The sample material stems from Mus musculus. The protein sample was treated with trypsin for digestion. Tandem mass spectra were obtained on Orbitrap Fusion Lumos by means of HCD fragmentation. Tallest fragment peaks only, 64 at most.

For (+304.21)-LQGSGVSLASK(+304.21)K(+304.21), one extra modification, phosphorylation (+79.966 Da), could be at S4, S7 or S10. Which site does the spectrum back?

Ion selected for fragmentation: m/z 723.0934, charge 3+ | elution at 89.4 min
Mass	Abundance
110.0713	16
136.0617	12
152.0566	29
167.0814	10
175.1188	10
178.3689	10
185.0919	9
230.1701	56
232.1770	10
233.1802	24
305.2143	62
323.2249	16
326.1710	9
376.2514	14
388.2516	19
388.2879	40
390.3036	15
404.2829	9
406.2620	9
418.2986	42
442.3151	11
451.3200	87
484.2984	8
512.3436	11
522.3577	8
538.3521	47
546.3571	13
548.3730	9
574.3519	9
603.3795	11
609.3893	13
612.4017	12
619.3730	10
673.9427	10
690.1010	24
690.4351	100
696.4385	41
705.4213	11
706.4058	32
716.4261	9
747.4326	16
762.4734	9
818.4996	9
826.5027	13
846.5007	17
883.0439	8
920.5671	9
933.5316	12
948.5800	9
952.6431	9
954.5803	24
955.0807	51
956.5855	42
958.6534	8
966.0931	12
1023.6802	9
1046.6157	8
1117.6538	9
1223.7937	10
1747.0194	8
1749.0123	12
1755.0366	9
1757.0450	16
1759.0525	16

The modification is located at S10, i.e. (+304.21)-LQGSGVSLAS(+79.97)K(+304.21)K(+304.21). Looking at b7 at 933.5316, b8 at 1046.6157 and b9 at 1117.6538, the match is with S10, not with S7. Fits S10, not S4: b5 at 747.4326, b6 at 846.5007 and b7 at 933.5316.

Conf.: high
Fragment annotation:
305.2143,cleaved tag
390.3036,a1
418.2986,b1
442.3151,y2²⁺
451.3200,y1
512.3436,y4-H3PO4²⁺
546.3571,b2
603.3795,b3
612.4017,y6-H3PO4²⁺
690.4351,prec-H3PO4³⁺
747.4326,b5
762.4734,y10-H3PO4²⁺
826.5027,y11-H3PO4²⁺
846.5007,b6
933.5316,b7
952.6431,y3-H3PO4
1023.6802,y4-H3PO4
1046.6157,b8
1117.6538,b9
1223.7937,y6-H3PO4